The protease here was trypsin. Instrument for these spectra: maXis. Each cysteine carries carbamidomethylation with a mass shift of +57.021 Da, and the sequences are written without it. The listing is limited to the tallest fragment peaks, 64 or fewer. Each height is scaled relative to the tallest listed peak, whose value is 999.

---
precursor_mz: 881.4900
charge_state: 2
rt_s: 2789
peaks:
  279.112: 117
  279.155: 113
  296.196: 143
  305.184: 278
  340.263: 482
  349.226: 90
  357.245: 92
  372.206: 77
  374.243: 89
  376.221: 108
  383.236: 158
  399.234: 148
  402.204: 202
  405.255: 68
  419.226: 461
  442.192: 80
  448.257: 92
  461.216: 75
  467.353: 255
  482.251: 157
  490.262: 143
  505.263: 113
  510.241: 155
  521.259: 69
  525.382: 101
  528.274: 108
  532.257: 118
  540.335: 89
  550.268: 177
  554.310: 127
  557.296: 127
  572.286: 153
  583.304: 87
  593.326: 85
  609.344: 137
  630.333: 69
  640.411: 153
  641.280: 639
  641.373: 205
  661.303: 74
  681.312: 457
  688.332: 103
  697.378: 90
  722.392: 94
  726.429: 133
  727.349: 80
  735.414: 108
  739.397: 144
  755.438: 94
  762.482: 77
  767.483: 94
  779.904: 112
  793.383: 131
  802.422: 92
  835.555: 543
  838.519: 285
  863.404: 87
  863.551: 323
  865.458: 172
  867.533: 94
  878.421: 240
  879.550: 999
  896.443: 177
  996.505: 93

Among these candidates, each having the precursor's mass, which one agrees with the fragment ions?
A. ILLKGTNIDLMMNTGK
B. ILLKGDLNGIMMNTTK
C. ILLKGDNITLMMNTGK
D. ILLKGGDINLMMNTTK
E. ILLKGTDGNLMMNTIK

Answer: C, ILLKGDNITLMMNTGK. Ion matches (b and y): 6 for A, 4 for B, 8 for C, 2 for D and 2 for E.

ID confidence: high
Peaks accounted for: 305.184: y3; 340.263: b3; 402.204: y4-17; 419.226: y4; 525.382: b5; 532.257: y5-18; 550.268: y5; 640.411: b6; 681.312: y6; 867.533: b8; 878.421: y8-17